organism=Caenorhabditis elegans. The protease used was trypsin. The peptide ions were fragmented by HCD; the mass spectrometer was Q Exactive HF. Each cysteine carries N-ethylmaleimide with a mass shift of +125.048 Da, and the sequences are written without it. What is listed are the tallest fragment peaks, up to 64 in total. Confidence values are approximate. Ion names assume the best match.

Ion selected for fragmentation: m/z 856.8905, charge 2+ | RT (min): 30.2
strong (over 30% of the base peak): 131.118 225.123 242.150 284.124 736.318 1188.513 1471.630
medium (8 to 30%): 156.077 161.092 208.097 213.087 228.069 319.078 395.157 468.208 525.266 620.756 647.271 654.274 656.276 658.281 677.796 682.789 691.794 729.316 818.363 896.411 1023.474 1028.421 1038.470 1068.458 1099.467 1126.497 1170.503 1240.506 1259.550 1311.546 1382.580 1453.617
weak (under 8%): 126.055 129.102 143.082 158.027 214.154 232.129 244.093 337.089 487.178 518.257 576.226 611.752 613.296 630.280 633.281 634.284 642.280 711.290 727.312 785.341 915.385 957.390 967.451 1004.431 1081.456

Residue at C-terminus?
Alanine, symbol A.

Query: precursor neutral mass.
Result 1711.766 Da; calc: (m/z − 1.00728) × 2.

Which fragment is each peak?
161.09 y2 +AA
232.13 y3 +A
576.23 y7
818.36 y8 +K(gg)
1004.43 y10 +GE
1188.51 y12 +PS
1259.55 y13 +A
630.28 y13²⁺
1471.63 y15 +PD
736.32 y15²⁺
242.15 b2 +LQ
525.27 b5 +PDA
143.08 y2-H2O
1170.50 y12-H2O
1453.62 y15-H2O
727.31 y15-H2O²⁺
225.12 b2-NH3
214.15 a2
213.09 internal PD
244.09 internal GDA
284.12 internal PDA
468.21 internal PDAPS
613.30 internal PSGEK(gg)

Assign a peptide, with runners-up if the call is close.
LQPDAPSGEK(gg)GDGDAAA
Posterior probability: 99%